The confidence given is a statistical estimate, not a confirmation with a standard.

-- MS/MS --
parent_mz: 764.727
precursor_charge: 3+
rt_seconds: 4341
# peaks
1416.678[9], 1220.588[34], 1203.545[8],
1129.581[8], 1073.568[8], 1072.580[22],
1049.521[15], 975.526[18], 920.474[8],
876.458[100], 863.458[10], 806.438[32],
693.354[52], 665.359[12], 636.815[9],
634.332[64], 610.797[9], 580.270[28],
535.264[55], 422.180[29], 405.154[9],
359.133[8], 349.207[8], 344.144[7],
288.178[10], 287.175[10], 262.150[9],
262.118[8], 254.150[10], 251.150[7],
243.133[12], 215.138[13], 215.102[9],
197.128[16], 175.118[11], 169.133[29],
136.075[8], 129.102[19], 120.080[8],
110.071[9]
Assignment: VDEVHLIGGENGPVLEVIC[Carbamidomethyl]SR
Reliability: 99%
Runners-up: none
Elemental formula: C98H162N28O33S; Cleavages seen: 16 of 20; Protein's organism: Homo sapiens; Stretches of unproven order: V1-D2, V4-H5, N11-G12, L15-E16
Ion assignments: y1 = 175.118 | y2 = 262.150 | y3 = 422.180 | y4 = 535.264 | y5 = 634.332 | y7 = 876.458 | y8 = 975.526 | y9 = 1072.580 | b2 = 215.102 | b3 = 344.144 | b5 = 580.270 | b6 = 693.354 | b7 = 806.438 | b8 = 863.458 | b9 = 920.474 | b10 = 1049.521 | b12 = 1220.588 | b12++ = 610.797 | y3-NH3 = 405.154 | a6 = 665.359 | internal PV-CO = 169.133 | internal PV = 197.128 | internal LE-CO = 215.138 | internal LE = 243.133 | internal HL = 251.150 | internal GPV = 254.150 | H immonium = 110.071

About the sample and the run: Organism: Homo sapiens. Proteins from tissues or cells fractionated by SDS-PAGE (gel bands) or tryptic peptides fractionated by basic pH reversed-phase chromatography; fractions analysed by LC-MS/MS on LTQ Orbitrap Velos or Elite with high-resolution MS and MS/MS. Conditions of this sample: clinical group: histologically normal; time: adult; material: B cells; extract: basic reversed-phase peptide fractionation; method: basic reversed-phase fractionation, LTQ Orbitrap Elite; fraction: 12. Fragmentation was carried out by HCD.